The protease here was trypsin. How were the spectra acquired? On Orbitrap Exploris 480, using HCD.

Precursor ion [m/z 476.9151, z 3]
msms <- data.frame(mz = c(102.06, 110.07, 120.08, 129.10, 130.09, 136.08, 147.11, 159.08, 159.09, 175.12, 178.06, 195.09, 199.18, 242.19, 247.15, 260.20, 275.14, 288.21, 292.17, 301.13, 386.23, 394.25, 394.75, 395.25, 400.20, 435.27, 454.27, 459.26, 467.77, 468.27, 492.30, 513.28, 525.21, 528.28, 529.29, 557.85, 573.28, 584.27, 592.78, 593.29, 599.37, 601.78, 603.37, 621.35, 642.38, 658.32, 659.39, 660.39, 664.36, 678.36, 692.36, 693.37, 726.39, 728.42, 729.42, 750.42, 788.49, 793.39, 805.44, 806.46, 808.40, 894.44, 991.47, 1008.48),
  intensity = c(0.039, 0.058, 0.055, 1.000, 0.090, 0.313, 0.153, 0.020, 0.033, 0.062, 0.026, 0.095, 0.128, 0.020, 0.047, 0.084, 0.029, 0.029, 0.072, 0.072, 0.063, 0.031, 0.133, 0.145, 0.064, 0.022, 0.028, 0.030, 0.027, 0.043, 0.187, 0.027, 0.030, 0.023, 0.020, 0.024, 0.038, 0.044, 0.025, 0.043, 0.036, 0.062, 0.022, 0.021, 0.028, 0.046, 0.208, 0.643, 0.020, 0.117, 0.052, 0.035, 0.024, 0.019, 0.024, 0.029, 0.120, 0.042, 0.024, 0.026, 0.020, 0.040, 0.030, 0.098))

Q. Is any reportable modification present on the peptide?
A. No modification to report.

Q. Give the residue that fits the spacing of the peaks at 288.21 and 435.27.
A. The peaks are 147.06 apart, matching phenylalanine (F) with residue mass 147.07.

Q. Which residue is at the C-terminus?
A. The residue is arginine (R).

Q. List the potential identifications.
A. LIGHNTDGEGFIR
Assignment confidence: 99%

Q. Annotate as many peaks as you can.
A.
* 175.12 = y(1)
* 288.21 = y(2)
* 435.27 = y(3)
* 492.30 = y(4)
* 621.35 = y(5)
* 678.36 = y(6)
* 793.39 = y(7)
* 894.44 = y(8)
* 1008.48 = y(9)
* 573.28 = y(10)(2+)
* 601.78 = y(11)(2+)
* 658.32 = y(12)(2+)
* 808.40 = b(8)
* 991.47 = y(9)-17
* 592.78 = y(11)-18(2+)
* 199.18 = a(2)
* 102.06 = immonium E
* 110.07 = immonium H
* 120.08 = immonium F

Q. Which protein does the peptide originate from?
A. Multifunctional fusion protein (aroK, A0A8S0WYP1), residues 96 to 108.

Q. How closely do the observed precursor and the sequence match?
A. Calculated m/z: 476.9125; error: +5.4 ppm.

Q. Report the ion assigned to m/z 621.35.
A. m/z 621.35 = y(5); the last 5 residues (EGFIR), charge 1+.